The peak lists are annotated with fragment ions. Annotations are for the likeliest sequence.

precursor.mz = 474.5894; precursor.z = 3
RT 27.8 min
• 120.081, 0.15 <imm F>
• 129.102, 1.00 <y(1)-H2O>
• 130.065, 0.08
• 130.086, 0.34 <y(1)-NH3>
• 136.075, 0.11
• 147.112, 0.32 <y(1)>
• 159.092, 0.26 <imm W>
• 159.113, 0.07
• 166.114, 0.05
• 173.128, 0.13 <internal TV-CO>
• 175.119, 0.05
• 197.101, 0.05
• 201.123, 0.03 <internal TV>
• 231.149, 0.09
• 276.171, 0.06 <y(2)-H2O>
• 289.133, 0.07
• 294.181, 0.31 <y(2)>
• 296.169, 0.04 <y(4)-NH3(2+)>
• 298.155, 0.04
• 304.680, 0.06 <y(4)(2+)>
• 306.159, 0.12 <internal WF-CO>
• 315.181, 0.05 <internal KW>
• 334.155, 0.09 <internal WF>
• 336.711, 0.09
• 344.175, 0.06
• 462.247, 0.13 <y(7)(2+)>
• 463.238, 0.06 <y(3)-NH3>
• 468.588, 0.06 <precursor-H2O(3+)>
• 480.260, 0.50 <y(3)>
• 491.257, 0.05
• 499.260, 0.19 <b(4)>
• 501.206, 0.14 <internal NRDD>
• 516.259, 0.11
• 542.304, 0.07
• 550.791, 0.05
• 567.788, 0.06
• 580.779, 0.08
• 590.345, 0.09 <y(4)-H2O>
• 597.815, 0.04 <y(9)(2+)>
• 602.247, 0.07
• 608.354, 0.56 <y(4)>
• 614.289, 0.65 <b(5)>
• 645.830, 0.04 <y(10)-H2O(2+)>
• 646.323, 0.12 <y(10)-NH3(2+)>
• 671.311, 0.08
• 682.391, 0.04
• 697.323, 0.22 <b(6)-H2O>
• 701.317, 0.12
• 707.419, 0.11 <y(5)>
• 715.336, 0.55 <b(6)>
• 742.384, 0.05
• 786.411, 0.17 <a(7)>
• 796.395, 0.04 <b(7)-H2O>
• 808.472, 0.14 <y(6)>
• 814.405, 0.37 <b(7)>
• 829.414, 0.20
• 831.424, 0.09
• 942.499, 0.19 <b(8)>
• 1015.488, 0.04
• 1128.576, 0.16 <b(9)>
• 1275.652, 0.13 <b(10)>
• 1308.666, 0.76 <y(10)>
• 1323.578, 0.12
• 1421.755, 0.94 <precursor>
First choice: INRDDTVKWFK (firm)
Matched intensity: 83%; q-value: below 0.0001; Protein match: 60S ribosomal protein L11 (SMACR_05964, A0A8S8ZY52); Protein's organism: Sordaria macrospora; Measured neutral mass: 1420.746 Da

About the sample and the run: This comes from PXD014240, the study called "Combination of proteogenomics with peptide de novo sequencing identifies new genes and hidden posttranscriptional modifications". Organism(s): Sordaria macrospora. Conditions of this sample: strain: R19027 (wild type); genotype: wild type; genome: PRJNA391581; material: mycelium; time: 7 days; medium: BMM liquid medium; method: trypsin digestion, pH 8. Protease used: trypsin.